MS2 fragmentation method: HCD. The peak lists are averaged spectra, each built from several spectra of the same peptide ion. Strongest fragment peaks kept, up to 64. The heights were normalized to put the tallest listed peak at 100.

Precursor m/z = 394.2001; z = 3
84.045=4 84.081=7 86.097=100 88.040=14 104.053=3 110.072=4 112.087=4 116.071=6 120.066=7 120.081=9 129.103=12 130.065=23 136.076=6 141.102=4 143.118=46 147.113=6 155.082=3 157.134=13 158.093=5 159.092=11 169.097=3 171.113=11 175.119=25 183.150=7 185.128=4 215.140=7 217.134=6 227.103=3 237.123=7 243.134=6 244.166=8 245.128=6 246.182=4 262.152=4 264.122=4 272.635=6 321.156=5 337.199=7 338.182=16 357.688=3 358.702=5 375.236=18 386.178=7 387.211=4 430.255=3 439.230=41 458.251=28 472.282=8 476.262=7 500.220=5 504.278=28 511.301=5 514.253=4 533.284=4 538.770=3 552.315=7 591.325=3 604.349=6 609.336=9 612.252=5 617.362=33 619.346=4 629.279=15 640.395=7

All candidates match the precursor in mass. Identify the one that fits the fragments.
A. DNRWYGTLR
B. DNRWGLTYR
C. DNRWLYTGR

Option B, DNRWGLTYR.

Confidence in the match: confident
Fragment annotation:
86.097  L/I immonium
88.040  a1
112.087  R-NH3 immonium
136.076  Y immonium
143.118  internal GL-CO
158.093  y1-NH3
159.092  W immonium
171.113  internal GL
175.119  y1
215.140  internal LT
321.156  y2-NH3
338.182  y2
386.178  b3
439.230  y3
476.262  y7++
514.253  internal NRWG
533.284  y8++
552.315  y4
591.325  y5-H2O
609.336  y5
612.252  b5-NH3
629.279  b5